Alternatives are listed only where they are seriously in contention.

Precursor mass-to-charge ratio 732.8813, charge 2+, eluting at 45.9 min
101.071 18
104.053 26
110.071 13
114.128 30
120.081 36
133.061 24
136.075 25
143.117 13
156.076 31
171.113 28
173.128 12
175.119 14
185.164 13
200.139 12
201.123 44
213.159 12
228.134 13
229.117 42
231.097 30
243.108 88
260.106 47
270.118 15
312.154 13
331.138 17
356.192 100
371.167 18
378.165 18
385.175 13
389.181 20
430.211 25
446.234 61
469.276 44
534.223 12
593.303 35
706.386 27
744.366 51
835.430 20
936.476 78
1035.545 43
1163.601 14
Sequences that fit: {"VAMQVTELFPSSR": "99%"}
Modifications: none
Elemental formula: C64H105N17O20S
Precursor error: +2.6 ppm
Intensity explained: 36%
Bonds covered: 9 of 12
Observed mass: 1463.748 Da
Stretches of unproven order: V1-A2, P10-S12
Labelled peaks: 936.476 y8 | 446.234 y4 | 1035.545 y9 | 120.081 immonium F | 593.303 y5 | 171.113 b2 | 706.386 y6 | 104.053 immonium M | 430.211 b4 | 835.430 y7 | 101.071 immonium Q | 1163.601 y10 | 175.119 y1 | 143.117 a2

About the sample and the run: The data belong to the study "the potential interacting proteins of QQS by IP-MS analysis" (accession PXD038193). Sample source (organism): Arabidopsis thaliana. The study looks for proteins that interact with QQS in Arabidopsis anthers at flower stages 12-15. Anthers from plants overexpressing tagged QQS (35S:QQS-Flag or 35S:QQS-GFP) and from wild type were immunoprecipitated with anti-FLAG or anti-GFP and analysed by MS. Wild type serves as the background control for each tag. Experimental condition: material: anthers; time: flower stage 12-15; genotype: QQS overexpression (35S:QQS-GFP); extract: anti-GFP immunoprecipitation. enzyme=trypsin. The instrument in this experiment was LTQ; ions were fragmented by HCD.